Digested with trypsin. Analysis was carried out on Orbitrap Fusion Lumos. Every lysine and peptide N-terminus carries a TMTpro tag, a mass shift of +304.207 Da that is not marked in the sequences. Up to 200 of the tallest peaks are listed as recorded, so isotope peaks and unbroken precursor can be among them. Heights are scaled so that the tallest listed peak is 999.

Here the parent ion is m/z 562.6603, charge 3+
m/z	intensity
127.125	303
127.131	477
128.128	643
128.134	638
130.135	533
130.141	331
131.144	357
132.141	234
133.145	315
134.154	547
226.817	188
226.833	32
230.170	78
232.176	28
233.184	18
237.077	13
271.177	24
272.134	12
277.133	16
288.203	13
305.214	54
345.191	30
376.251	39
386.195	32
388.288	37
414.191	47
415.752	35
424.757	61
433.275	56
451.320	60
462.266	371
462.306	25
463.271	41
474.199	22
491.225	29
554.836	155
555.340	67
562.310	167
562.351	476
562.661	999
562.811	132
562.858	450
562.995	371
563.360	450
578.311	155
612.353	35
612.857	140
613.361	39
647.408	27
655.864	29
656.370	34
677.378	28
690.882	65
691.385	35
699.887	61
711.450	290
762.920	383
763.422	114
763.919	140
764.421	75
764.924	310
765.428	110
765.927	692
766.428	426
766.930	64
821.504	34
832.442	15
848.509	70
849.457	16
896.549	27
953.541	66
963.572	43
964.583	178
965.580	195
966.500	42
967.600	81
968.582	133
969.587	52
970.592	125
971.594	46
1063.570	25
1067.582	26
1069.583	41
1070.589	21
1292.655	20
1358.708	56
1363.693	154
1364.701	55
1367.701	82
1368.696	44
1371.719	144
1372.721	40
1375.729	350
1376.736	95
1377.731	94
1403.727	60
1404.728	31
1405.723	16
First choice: ASDVKDSSLR
Est. probability: 0.99
Formula: C59[13C]14H126N16[15N]4O24; Theoretical neutral mass: 1684.9605 Da; Matched intensity: 49%; Bond coverage: 7 of 9
Explained peaks: {"288.203": "y2", "462.266": "y4", "554.836": "y7(2+)", "612.353": "y8(2+)", "655.864": "y9(2+)", "376.251": "b1", "578.311": "b3", "677.378": "b4", "612.857": "b6(2+)", "656.370": "b7(2+)", "699.887": "b8(2+)", "271.177": "y2-17", "690.882": "b8-18(2+)", "562.661": "prec(3+)", "647.408": "int DVK", "305.214": "cleaved tag", "127.125": "tag reporter", "127.131": "tag reporter", "128.128": "tag reporter", "128.134": "tag reporter", "130.135": "tag reporter", "130.141": "tag reporter", "131.144": "tag reporter", "132.141": "tag reporter", "133.145": "tag reporter", "134.154": "tag reporter", "463.271": "y4 M+1", "555.340": "y7(2+) M+1", "562.995": "prec(3+) M+1", "613.361": "b6(2+) M+1", "691.385": "b8-18(2+) M+1"}